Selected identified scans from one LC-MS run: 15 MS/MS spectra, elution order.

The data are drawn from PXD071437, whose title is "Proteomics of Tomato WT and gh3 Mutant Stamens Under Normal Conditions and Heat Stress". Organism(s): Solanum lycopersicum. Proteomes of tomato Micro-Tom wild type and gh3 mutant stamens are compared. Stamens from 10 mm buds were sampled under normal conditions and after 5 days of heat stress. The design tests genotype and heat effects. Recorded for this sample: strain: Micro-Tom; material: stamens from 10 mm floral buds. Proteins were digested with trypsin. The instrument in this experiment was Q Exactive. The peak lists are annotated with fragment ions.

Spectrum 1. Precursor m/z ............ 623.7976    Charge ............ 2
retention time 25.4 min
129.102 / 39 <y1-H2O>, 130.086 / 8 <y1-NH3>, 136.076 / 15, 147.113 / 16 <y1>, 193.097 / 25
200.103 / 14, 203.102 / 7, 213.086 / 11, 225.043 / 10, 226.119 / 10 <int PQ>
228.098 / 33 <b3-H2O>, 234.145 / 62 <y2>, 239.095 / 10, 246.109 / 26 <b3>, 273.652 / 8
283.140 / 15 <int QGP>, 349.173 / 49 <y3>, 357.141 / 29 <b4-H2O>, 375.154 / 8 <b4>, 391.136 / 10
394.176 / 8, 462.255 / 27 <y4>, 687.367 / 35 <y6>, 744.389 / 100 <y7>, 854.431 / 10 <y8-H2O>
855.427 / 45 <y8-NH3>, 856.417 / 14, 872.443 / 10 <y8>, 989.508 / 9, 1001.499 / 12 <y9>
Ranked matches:
- SGTEQGPQIDSK (near certain)
Chemical formula: C50H83N15O22
Bond coverage: 8 of 11
From protein: Aldehyde dehydrogenase family 2 member B7d (ADH2B7d, A0A3Q7H4T5)
Stretches of unproven order: S1-T3, P7-Q8

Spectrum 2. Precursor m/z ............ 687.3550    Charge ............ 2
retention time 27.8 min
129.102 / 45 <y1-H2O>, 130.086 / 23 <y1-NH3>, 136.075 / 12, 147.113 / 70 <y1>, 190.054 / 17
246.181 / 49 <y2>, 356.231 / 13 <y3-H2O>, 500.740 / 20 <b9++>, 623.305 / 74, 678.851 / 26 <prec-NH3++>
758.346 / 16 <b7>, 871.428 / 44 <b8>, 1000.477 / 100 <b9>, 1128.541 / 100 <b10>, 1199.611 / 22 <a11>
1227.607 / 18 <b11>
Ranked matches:
- VADRNDSIEQVK (very likely)
Chemical formula: C56H96N18O22
Bond coverage: 5 of 11
Stretches of unproven order: V1-S7

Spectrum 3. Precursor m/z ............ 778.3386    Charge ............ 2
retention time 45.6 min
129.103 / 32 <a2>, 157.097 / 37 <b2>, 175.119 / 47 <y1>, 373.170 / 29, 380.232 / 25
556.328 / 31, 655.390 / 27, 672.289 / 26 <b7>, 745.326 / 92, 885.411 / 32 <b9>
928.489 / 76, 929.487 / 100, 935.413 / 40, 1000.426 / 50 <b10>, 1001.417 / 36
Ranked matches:
- VGADDVDNVDM(+15.99)AYR (very likely)
Chemical formula: C63H98N18O26S
Bond coverage: 5 of 13
From protein: Alanine--tRNA ligase (A0A3Q7FN98)
Stretches of unproven order: V1-G2, A3-D7, N8-V9, M11-Y13

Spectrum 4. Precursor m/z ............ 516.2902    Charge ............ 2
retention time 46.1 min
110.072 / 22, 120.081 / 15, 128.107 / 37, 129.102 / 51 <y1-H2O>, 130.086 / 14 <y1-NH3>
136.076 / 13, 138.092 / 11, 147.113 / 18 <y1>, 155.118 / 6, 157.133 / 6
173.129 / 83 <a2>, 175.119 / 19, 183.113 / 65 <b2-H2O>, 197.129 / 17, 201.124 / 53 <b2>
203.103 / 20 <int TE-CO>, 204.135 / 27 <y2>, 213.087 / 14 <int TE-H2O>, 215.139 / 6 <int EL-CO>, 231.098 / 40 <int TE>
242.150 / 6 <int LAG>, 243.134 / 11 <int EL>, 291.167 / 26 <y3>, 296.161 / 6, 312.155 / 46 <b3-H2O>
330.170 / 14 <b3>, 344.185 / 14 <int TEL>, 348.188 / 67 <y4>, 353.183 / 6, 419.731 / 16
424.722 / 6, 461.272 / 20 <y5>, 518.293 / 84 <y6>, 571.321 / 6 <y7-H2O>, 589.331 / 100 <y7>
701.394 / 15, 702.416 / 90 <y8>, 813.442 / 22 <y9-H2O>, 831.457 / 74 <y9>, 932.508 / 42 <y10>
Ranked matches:
- VTELAGLGSGK (near certain)
Chemical formula: C44H78N12O16
Bond coverage: 10 of 10
From protein: Threonine dehydratase 2 biosynthetic, chloroplastic (TD2, P25306)
Stretches of unproven order: none

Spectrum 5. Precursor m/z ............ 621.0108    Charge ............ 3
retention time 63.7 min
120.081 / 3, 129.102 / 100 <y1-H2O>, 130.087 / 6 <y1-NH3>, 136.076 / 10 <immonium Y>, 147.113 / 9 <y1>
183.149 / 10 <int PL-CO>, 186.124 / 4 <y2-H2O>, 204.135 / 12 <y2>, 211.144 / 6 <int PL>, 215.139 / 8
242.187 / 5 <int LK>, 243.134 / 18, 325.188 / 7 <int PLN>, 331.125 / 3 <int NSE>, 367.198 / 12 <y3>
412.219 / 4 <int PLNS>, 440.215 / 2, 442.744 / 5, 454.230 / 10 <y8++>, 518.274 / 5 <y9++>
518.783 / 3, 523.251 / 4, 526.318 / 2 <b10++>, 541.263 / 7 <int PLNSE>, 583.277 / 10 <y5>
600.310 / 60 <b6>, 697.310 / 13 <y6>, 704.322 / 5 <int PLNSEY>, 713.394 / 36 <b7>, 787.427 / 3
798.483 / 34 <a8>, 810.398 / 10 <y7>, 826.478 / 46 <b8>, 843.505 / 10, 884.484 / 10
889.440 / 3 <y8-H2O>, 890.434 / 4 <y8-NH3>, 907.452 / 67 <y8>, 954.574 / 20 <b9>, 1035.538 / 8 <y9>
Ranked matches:
- RTAVGDLLKPLNSEYGK (near certain)
Chemical formula: C82H137N23O26
Bond coverage: 10 of 16
Stretches of unproven order: R1-D6, S13-E14

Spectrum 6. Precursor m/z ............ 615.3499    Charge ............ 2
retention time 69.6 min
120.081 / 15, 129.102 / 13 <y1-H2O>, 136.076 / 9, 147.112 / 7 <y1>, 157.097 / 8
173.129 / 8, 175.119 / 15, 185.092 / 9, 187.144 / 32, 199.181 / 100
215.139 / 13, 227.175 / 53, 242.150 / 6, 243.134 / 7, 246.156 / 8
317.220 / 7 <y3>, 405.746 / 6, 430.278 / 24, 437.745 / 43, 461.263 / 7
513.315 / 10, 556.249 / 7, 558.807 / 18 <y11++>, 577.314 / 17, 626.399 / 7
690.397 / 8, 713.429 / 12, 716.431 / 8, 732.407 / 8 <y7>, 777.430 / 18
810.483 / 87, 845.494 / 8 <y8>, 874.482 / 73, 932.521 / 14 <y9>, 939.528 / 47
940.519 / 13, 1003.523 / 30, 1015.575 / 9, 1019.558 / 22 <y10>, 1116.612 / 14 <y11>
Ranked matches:
- IPSSLC(+57.02)GVVGLK (very likely)
Chemical formula: C54H96N14O16S
Bond coverage: 7 of 11
Stretches of unproven order: C6-V9, G10-L11

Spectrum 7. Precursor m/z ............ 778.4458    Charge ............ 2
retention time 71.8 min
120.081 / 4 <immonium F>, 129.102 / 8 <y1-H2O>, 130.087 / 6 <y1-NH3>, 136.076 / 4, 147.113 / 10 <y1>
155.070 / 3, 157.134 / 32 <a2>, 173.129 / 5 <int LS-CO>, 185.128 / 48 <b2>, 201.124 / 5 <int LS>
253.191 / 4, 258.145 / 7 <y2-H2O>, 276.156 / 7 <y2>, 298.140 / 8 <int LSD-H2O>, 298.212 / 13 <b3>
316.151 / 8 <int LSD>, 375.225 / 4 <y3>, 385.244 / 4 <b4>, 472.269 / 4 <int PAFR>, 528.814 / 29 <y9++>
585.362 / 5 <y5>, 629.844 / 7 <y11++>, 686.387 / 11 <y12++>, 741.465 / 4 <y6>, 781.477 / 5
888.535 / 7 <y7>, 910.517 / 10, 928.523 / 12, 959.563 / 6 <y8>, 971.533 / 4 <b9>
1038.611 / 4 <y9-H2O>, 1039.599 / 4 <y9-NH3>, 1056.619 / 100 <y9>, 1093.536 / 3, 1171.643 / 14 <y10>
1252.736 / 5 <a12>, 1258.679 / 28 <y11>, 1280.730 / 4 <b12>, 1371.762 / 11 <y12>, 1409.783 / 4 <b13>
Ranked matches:
- ALLSDPAFRPLVEK (near certain)
Chemical formula: C72H118N18O20
Bond coverage: 11 of 13
Stretches of unproven order: A1-L2, P10-L11

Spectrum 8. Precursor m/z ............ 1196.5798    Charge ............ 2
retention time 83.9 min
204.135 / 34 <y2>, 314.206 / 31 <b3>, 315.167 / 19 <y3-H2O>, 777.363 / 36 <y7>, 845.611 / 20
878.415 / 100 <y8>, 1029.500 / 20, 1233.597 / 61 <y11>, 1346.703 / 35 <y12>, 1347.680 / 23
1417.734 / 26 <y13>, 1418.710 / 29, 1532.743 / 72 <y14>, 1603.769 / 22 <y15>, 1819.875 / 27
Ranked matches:
- VLTMESQADALNQLTSDELEGK (very likely)
Chemical formula: C99H166N26O40S
Bond coverage: 9 of 21
From protein: Membrane-associated 30 kDa protein, chloroplastic (LOC101257824, A0A3Q7IQI8)
Stretches of unproven order: V1-T3, M4-Q7, N12-L14, S16-E20, G21-K22

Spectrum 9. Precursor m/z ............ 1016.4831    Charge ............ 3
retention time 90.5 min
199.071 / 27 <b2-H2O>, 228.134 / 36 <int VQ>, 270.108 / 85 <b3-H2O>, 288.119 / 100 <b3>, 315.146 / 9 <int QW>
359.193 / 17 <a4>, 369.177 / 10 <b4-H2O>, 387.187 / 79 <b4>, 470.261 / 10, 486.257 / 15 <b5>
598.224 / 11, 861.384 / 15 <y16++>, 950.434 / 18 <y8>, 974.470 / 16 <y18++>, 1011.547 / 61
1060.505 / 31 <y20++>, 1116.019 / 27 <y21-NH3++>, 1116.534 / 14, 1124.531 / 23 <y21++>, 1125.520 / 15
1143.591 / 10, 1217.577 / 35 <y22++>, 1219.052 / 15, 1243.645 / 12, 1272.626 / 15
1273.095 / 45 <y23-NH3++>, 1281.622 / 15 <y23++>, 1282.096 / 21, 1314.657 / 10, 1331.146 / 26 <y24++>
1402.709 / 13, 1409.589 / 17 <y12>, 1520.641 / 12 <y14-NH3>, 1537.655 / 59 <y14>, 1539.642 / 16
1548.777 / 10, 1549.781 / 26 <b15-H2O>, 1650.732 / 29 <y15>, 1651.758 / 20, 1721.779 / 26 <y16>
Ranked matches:
- DTAVVQWQGDLLAIGATENDMARDENSK (very likely)
Chemical formula: C127H203N37O48S
Bond coverage: 12 of 27
Stretches of unproven order: D1-A3, G9-D10, G15-A16, T17-D20, M21-K28

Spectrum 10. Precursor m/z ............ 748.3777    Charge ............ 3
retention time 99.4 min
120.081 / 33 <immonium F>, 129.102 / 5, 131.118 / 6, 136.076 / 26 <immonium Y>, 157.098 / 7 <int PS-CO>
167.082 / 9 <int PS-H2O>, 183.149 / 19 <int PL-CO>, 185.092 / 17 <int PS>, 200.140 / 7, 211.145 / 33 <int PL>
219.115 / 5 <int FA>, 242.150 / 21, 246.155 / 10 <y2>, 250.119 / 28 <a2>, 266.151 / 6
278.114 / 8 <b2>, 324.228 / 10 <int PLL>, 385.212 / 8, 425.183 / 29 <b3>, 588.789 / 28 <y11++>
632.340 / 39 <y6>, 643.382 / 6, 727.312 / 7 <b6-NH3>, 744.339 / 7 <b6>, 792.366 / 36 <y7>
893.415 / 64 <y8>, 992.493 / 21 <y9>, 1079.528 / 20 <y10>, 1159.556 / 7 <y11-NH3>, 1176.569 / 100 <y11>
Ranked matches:
- NYFAFTPLLPSVTC(+57.02)GTVEAR (near certain)
Chemical formula: C102H155N25O30S
Bond coverage: 10 of 19
Stretches of unproven order: N1-Y2, A4-T6, P7-L9, G15-E18, A19-R20

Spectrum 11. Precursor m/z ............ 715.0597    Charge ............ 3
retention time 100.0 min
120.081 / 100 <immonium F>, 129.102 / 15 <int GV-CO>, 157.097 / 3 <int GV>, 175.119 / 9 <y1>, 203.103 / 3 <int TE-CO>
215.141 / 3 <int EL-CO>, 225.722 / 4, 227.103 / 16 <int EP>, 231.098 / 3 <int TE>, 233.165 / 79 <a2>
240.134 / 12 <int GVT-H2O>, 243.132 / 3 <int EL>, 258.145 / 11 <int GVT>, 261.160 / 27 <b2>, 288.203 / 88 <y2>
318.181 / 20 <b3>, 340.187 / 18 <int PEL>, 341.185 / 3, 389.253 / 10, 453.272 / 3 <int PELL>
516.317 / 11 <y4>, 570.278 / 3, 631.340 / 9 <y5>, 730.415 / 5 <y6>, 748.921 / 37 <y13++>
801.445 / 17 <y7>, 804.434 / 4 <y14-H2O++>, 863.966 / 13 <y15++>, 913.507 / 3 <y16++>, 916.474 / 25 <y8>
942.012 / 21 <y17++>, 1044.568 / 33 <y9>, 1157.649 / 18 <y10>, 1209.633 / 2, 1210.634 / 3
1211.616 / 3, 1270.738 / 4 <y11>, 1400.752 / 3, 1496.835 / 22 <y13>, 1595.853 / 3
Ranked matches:
- FLGVTEPELLKDAVDLDIR (near certain)
Chemical formula: C97H159N23O31
Bond coverage: 14 of 18
From protein: Histidine kinase/HSP90-like ATPase domain-containing protein (LOC101254814, A0A3Q7HA43)
Stretches of unproven order: F1-L2, T5-E6, P7-E8, L16-D17

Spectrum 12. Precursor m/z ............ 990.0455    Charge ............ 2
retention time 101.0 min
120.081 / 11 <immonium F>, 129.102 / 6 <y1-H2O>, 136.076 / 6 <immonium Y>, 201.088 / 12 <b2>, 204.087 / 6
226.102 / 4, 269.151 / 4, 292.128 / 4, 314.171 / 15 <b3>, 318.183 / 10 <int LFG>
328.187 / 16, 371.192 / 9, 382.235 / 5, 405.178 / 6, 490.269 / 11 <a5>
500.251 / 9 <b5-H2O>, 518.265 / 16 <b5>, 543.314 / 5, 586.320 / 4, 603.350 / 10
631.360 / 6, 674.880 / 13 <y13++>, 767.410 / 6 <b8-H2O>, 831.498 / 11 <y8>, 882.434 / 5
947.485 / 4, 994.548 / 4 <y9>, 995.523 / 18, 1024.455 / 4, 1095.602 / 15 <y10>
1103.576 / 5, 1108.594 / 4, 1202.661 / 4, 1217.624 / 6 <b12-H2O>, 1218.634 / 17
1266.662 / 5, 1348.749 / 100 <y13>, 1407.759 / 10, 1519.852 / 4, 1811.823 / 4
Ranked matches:
- AELFGIPGVTYSLTQGVVK (very likely)
Chemical formula: C92H147N21O27
Bond coverage: 7 of 18
From protein: NEDD8-activating enzyme E1 catalytic subunit (LOC101252115, A0A3Q7EHK7)
Stretches of unproven order: A1-E2, F4-G5, P7-V9, S12-K19

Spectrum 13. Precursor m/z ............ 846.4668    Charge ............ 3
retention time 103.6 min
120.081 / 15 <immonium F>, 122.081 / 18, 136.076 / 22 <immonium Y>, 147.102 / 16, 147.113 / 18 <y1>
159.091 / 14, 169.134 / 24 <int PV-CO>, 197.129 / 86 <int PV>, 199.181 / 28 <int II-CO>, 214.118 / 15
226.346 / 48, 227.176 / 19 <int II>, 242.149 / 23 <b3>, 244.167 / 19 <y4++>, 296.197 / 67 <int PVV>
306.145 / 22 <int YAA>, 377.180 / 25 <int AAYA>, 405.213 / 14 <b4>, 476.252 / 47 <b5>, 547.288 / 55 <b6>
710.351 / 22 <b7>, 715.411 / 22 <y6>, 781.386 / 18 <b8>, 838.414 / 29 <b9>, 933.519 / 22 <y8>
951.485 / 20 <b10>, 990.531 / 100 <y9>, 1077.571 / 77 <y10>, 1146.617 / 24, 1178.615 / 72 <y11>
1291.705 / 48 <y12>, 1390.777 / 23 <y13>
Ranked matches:
- AAVYAAYAGIPVVITSGFANNNIIK (near certain)
Chemical formula: C118H185N29O33
Bond coverage: 17 of 24
From protein: Delta-1-pyrroline-5-carboxylate synthase (LOC101244293, A0A3Q7GTM3)
Stretches of unproven order: A1-V3, P11-V12, F18-A19, N22-I24

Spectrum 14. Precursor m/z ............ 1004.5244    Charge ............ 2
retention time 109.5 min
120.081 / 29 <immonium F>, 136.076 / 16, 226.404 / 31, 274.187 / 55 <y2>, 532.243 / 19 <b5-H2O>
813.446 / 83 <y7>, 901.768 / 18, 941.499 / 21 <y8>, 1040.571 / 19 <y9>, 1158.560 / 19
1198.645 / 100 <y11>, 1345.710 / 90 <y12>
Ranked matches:
- IDFSSIFGTVQPIVDDVR (very likely)
Chemical formula: C91H142N22O29
Bond coverage: 6 of 17
From protein: Histidinol dehydrogenase, chloroplastic (LOC101243855, A0A3Q7F352)
Stretches of unproven order: I1-I6, G8-T9, P12-D16, V17-R18

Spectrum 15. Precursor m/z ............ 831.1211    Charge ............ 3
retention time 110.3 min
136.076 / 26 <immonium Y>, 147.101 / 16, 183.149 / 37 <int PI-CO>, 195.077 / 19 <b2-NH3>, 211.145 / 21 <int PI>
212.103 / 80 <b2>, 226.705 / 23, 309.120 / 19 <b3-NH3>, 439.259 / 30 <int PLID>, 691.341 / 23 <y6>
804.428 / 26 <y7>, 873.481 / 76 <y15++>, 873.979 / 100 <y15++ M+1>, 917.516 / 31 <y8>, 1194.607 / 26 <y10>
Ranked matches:
- NPNPIPIPLIDINYLIESDGRK (very likely)
Chemical formula: C113H183N29O34
Bond coverage: 6 of 21
From protein: Water stress and hypersensitive response domain-containing protein (A0A3Q7J5Z0)
Stretches of unproven order: N1-P2, N3-I7, P8-I12, N13-Y14, E17-K22